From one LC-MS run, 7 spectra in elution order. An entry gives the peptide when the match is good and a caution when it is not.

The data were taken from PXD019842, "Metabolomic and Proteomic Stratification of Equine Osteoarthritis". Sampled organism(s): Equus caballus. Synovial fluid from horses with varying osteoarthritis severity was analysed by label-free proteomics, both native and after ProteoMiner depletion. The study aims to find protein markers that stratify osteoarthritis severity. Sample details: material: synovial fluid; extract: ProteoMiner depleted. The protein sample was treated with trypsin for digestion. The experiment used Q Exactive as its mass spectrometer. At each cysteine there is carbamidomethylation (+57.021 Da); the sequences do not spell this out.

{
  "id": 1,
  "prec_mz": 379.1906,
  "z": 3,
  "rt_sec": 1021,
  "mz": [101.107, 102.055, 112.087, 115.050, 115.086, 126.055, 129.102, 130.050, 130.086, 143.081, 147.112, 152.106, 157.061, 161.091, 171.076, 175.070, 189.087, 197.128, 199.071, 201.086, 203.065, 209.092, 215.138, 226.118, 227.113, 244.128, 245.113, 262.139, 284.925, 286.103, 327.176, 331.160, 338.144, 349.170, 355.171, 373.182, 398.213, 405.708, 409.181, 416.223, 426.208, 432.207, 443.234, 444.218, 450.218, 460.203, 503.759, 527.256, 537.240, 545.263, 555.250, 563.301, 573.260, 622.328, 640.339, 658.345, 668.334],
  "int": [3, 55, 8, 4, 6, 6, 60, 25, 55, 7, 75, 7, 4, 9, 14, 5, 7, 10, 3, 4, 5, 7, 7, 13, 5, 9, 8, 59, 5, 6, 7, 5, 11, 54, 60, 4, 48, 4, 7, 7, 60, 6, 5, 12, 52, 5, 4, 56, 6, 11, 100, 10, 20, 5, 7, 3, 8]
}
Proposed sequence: ESARELESSK
Conf.: 55%
Lower-ranked matches: ESAREELSSK (confidence 15%)
The order of two neighbouring residues is in doubt.
Assignments for the leading candidate:
b5-H2O 555.25
y1 147.11
y1-H2O 129.10
b4-H2O 426.21
a1 102.06
y1-NH3 130.09
y4 450.22
b5 573.26
b4 444.22
a5 545.26
y5 563.30
y3++ 161.09
R-NH3 immonium 112.09
b6-H2O 668.33
a2 189.09
a4 416.22
y4-H2O 432.21
internal SS 175.07
parent-H2O+++ 373.18
y9++ 503.76
internal SS-H2O 157.06
K immonium 101.11
b2-H2O 199.07

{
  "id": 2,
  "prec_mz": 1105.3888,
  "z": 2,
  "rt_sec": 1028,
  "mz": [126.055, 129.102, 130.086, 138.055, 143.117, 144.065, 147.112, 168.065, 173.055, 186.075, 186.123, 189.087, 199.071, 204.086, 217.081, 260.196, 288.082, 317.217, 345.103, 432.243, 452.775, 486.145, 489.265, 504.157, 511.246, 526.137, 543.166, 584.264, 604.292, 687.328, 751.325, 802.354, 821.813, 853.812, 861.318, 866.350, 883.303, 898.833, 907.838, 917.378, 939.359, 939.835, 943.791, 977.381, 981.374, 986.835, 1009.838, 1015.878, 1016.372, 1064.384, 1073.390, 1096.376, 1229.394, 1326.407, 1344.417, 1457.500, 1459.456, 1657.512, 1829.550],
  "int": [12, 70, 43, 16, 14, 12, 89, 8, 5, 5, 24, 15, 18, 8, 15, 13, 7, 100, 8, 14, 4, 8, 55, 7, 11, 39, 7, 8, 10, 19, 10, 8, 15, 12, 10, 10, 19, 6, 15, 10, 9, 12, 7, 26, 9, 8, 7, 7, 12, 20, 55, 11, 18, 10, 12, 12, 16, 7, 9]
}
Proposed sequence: unidentified

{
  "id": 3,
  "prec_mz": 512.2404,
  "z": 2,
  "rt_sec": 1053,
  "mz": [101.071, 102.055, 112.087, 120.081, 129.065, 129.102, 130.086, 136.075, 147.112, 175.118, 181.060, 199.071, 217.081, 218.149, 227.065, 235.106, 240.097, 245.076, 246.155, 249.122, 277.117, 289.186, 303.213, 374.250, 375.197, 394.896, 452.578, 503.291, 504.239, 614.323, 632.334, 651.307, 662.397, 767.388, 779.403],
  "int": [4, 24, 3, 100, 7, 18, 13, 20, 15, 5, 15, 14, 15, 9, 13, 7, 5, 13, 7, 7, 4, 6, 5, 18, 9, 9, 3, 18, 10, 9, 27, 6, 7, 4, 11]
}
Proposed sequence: none found

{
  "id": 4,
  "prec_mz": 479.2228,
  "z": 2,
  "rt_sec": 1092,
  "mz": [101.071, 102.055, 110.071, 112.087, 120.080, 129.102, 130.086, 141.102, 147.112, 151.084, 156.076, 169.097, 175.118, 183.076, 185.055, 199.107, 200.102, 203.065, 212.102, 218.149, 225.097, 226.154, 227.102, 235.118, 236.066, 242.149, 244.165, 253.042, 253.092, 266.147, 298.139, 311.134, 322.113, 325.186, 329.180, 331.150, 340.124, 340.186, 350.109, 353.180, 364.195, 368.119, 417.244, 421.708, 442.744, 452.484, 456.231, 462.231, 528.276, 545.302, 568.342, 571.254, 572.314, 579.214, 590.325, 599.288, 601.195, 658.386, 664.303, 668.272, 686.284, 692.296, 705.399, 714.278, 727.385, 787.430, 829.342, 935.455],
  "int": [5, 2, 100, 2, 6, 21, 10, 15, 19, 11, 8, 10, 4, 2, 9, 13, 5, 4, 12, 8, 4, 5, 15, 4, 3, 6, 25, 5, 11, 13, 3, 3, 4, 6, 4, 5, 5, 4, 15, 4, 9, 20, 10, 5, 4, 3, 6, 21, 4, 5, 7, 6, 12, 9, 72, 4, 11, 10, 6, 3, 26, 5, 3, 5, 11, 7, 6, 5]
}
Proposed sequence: none found

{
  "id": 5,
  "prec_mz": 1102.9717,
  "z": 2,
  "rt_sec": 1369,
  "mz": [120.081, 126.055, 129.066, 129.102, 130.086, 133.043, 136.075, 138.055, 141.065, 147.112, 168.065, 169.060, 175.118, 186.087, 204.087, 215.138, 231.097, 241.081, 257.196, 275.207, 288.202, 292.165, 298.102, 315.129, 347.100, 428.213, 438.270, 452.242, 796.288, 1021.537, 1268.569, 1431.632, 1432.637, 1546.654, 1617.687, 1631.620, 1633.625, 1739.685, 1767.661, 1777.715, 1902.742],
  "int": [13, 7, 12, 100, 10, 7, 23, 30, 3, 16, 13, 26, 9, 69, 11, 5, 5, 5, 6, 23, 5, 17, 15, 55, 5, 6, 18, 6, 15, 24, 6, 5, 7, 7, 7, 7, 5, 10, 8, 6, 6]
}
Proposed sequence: GQELCADYSENTFTEYKK, carrying a sodium ion in place of a proton (+21.982 Da) at an undetermined site
Conf.: 90%
Lower-ranked matches: none found
Assignments:
y1-H2O 129.10
b2 186.09
b3 315.13
b2-NH3 169.06
Y immonium 136.08
y2 275.21
y3 438.27
internal YK 292.17
y1 147.11
b3-NH3 298.10
F immonium 120.08
y1-NH3 130.09
a15 1739.69
b15 1767.66
y12 1546.65
y11 iso1 1432.64
y13 1617.69
C(cam) immonium 133.04
y14 1777.72
y10 1268.57
y2-H2O 257.20
b4 428.21
internal CAD 347.10
internal TE 231.10
y11 1431.63

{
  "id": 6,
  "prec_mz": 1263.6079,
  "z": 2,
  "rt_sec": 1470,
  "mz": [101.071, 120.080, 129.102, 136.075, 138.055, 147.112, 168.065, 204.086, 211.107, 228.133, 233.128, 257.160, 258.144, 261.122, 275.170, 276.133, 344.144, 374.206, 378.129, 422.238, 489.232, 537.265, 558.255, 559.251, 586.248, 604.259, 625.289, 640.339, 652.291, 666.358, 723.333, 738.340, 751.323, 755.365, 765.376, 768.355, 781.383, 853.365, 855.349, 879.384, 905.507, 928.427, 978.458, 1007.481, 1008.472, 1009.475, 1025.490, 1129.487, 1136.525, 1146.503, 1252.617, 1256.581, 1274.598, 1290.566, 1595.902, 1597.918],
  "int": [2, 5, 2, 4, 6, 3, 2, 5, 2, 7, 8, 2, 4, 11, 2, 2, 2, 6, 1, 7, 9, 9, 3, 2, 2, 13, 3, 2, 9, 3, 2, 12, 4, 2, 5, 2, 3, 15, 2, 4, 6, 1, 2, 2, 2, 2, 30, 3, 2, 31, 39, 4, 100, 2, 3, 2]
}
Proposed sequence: GIDM(ox)RGVNFNVSKVNSVEECQK
Conf.: 30%
Lower-ranked matches: none found
Assignments:
F immonium 120.08
y7 879.38
a3 258.14
y1 147.11
y2-H2O 257.16
y1-H2O 129.10
y2 275.17
Q immonium 101.07

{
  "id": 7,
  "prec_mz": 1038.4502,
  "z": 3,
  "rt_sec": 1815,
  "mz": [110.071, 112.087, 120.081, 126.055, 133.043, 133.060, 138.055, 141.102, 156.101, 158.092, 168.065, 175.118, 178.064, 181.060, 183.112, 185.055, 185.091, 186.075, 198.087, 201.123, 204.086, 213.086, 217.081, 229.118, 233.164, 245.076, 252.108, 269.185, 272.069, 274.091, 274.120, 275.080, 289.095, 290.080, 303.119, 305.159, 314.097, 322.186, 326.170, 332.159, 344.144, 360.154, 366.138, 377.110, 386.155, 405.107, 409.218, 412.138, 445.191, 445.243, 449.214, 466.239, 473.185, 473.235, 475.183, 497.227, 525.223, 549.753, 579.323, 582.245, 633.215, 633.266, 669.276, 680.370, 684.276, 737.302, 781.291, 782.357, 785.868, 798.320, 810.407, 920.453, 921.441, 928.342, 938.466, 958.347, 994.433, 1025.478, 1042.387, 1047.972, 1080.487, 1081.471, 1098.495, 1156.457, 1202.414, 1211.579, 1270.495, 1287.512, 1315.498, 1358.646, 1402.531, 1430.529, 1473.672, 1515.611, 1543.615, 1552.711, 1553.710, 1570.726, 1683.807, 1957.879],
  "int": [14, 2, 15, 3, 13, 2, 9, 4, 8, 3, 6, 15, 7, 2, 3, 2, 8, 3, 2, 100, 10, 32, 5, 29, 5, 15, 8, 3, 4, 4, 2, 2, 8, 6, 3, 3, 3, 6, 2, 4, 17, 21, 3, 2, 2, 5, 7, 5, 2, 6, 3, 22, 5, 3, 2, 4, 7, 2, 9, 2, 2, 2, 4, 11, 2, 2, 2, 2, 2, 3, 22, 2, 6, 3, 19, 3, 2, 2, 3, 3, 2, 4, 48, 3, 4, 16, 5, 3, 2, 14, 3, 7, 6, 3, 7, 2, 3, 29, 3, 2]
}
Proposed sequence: no peptide assigned